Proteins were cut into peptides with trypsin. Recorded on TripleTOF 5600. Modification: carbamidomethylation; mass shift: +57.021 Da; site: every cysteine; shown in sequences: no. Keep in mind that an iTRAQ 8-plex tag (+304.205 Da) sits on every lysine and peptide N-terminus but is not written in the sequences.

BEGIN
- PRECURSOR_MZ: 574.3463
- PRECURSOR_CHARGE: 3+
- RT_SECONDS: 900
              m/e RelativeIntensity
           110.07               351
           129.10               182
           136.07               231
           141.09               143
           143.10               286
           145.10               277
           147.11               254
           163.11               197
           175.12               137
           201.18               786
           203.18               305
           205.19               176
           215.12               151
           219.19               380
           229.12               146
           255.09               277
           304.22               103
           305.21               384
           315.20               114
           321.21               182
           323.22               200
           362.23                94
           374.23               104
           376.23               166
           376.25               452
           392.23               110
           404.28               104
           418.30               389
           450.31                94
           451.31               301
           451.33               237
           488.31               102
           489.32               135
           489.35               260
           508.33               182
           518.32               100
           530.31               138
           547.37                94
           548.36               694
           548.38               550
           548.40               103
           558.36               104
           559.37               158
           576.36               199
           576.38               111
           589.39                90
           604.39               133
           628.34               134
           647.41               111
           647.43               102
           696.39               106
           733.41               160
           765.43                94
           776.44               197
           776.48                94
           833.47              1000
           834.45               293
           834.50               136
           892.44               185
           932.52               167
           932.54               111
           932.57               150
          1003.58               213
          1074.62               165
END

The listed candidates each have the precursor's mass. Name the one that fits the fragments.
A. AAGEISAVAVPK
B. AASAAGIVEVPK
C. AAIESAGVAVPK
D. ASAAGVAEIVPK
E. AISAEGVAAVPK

It is E, AISAEGVAAVPK. The matched b and y ions number 8 for A, 7 for B, 7 for C, 5 for D and 11 for E.

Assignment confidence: very strong, 99%
Peaks accounted for:
  305.21 cleaved tag
  376.25 b1+
  451.31 y1+
  548.36 y2+
  558.36 b3-H2O+
  576.36 b3+
  647.41 b4+
  647.43 y3+
  776.44 b5+
  833.47 b6+
  932.54 b7+
  1003.58 b8+
  1074.62 b9+